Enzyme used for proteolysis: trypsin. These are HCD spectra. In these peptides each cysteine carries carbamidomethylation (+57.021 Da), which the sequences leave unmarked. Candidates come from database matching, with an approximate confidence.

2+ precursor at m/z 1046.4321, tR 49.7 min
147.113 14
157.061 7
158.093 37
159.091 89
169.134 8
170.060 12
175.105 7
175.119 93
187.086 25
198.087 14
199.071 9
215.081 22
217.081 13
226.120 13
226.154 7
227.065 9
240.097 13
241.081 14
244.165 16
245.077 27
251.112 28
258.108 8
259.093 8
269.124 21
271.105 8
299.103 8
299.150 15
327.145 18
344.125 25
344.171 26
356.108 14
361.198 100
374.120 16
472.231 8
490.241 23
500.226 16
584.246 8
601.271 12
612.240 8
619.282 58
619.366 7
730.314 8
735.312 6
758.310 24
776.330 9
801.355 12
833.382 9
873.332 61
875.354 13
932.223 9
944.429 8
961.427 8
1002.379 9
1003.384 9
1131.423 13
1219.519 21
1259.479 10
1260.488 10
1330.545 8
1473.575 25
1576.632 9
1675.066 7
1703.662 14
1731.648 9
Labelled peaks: 175.119: y1 | 361.198: y2 | 490.241: y3 | 619.282: y4 | 833.382: y6 | 961.427: y7 | 1219.519: y9 | 215.081: b1 | 344.125: b2 | 500.226: b3 | 758.310: b5 | 873.332: b6 | 1002.379: b7 | 1131.423: b8 | 1259.479: b9 | 1473.575: b11 | 1731.648: b13 | 158.093: y1-NH3 | 344.171: y2-NH3 | 601.271: y4-H2O | 612.240: b4-NH3 | 187.086: a1 | 472.231: a3 | 730.314: a5 | 1703.662: a13 | 217.081: int ED-CO | 227.065: int ED-H2O | 240.097: int EQ-H2O | 241.081: int EE-H2O | 245.077: int ED | 258.108: int EQ | 259.093: int EE | 356.108: int EED-H2O | 374.120: int EED | 159.091: W immonium | 1003.384: b7 isotope | 1260.488: b9 isotope
Leading candidate: [Formyl]-WEREEDEEQVDEEWR
Probability: 0.85
Alternatives: none in contention
Formula: C88H122N24O36
Calculated mass: 2090.8454 Da
Intensity explained: 75%
Cleavages seen: 12 of 14
Residues the ladder does not order: V10-D11